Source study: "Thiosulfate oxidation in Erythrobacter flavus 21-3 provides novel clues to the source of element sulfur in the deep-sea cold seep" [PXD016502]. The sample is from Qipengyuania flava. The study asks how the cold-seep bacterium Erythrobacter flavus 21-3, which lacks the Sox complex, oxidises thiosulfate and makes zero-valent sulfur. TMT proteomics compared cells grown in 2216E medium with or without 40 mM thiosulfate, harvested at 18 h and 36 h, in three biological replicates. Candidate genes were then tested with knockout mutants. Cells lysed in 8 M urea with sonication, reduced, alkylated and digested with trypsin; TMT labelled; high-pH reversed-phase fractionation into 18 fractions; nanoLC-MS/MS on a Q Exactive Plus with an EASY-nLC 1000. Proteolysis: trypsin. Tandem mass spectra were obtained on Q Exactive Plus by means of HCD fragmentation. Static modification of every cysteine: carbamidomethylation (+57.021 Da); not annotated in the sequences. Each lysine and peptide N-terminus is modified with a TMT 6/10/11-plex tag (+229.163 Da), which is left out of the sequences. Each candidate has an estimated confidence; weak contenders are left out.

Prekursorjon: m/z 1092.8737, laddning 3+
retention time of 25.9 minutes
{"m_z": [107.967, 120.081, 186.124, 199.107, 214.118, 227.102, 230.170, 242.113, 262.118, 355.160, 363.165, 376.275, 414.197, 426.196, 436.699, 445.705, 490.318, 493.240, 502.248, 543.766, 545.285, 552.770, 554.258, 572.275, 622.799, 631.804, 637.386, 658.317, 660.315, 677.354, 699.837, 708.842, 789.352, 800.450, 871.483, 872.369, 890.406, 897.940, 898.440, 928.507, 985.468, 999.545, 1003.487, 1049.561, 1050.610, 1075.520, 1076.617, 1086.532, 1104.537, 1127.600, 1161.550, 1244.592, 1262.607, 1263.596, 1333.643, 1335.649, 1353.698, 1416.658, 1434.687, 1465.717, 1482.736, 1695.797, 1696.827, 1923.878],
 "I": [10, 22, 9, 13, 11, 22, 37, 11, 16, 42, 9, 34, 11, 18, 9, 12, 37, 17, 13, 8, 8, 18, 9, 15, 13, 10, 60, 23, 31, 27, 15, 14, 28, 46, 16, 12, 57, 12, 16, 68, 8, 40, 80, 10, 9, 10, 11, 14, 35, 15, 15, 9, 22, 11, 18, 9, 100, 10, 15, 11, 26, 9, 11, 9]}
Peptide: NNSDETITGTATFNVEPEQAGAYFNK
P(correct): 99%
Precursor mass error: +0.1 ppm
Matched intensity: 76%
Bond coverage: 21 of 25
Protein match: Cytochrome c oxidase assembly protein CtaG (ctaG, A0A3T1CHG6)
Location: 110-135
Protein's organism: Qipengyuania flava
Measured neutral mass: 3275.599 Da
Order not shown by the fragments: N1-S3, F13-N14, P17-E18
Assigned peaks: 1353.70: y10+; 1003.49: b7+; 928.51: y6+; 637.39: y3+; 890.41: b6+; 800.45: y4+; 355.16: internal PEQ; 999.55: y7+; 230.17: cleaved tag; 490.32: y2+; 1104.54: b8+; 376.28: y1+; 660.32: b4+; 789.35: b5+; 677.35: y10++; 1482.74: y11+; 1262.61: b10+; 120.08: imm F; 227.10: internal EP; 426.20: internal PEQA; 1333.64: b11+; 262.12: internal FN; 871.48: y5+; 1161.55: b9+; 1434.69: b12+; 1127.60: y8+; 1086.53: b8-H2O+; 199.11: internal EP-CO; 1465.72: y11-NH3+; 214.12: internal NV; 363.17: internal TFN; 186.12: internal NV-CO; 1695.80: b14+; 554.26: internal PEQAGA; 1244.59: b10-H2O+; 545.29: b3+; 985.47: b7-H2O+